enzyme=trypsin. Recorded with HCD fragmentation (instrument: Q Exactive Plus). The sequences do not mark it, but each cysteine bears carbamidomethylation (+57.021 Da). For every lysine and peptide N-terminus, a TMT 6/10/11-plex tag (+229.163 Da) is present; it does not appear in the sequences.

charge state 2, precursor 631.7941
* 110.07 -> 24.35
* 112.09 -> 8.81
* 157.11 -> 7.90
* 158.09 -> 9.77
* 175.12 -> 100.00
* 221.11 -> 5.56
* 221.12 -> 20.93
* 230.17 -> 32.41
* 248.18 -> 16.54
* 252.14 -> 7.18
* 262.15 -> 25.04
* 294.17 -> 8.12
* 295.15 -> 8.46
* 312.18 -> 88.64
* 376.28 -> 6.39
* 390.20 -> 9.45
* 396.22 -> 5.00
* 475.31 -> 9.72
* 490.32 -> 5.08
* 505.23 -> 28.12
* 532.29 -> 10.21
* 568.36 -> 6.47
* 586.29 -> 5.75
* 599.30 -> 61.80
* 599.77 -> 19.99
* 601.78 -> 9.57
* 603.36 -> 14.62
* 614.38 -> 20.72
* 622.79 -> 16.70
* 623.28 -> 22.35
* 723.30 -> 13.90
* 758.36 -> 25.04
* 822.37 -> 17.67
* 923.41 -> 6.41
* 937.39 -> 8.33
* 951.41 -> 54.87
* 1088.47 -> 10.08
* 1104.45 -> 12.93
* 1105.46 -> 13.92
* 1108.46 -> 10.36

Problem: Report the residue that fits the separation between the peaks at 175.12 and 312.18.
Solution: The peaks are 137.06 apart, matching histidine (H) with residue mass 137.06.

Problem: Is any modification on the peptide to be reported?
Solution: No.

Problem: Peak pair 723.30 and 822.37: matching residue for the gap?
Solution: Delta = 99.07; match: valine (V) (residue mass 99.07).

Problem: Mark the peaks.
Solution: 110.07 (immonium H), 112.09 (immonium R-NH3), 157.11 (y1-H2O), 158.09 (y1-NH3), 175.12 (y1), 230.17 (tag ion), 294.17 (y2-H2O), 295.15 (y2-NH3), 312.18 (y2), 390.20 (b1), 505.23 (b2), 622.79 (precursor-H2O++), 623.28 (precursor-NH3++), 723.30 (b4), 758.36 (y6), 822.37 (b5), 923.41 (a6), 951.41 (b6), 1088.47 (b7)

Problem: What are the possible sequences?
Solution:
1. CDSMVEHR, probability 99%

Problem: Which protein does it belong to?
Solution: Leucine--tRNA ligase (leuS, A0ABX6NDF9), residues 178 to 185.